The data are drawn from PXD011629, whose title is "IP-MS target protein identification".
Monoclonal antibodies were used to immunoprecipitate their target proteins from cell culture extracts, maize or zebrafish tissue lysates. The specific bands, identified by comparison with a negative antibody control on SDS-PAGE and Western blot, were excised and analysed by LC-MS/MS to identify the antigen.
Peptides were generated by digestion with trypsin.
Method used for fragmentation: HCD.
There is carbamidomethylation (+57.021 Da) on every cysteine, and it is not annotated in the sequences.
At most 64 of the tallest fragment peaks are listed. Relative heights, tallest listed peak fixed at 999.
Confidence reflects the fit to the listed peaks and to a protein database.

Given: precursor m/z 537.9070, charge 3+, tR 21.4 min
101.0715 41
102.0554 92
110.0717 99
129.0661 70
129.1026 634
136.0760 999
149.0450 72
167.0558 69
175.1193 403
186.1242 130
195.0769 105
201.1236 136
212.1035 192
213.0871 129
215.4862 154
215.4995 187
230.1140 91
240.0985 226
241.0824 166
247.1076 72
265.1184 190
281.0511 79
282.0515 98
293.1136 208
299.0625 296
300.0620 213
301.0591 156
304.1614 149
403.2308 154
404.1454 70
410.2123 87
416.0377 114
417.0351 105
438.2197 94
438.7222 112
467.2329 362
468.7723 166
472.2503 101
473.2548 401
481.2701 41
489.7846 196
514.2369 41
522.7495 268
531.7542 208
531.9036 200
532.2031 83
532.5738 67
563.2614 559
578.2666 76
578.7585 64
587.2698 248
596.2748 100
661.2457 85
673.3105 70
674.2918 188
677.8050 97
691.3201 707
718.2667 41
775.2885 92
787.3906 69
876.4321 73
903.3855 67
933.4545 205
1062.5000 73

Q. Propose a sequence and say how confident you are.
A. QEYEEGGKQCVER (prob. 99%)

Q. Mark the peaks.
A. 175.1193 y1; 304.1614 y2; 403.2308 y3; 563.2614 y4; 691.3201 y5; 410.2123 y6^2; 876.4321 y7; 438.7222 y7^2; 933.4545 y8; 467.2329 y8^2; 1062.5000 y9; 531.7542 y9^2; 596.2748 y10^2; 677.8050 y11^2; 673.3105 y5-H2O; 674.2918 y5-NH3; 522.7495 y9-H2O^2; 587.2698 y10-H2O^2; 240.0985 b2-H2O; 241.0824 b2-NH3; 404.1454 b3-NH3; 532.2031 b4-H2O; 661.2457 b5-H2O; 718.2667 b6-H2O; 775.2885 b7-H2O; 903.3855 b8-H2O; 101.0715 a1; 230.1140 a2; 531.9036 parent-H2O^3; 186.1242 GK internal; 265.1184 EY-CO internal; 293.1136 EY internal; 102.0554 imm. E; 136.0760 imm. Y

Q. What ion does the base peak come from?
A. m/z 136.0760: imm. Y, the immonium ion of tyrosine.

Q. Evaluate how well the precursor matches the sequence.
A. The m/z calculates to 537.9071, so the error is -0.2 ppm.

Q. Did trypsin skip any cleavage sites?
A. Uncut after K8; total 1.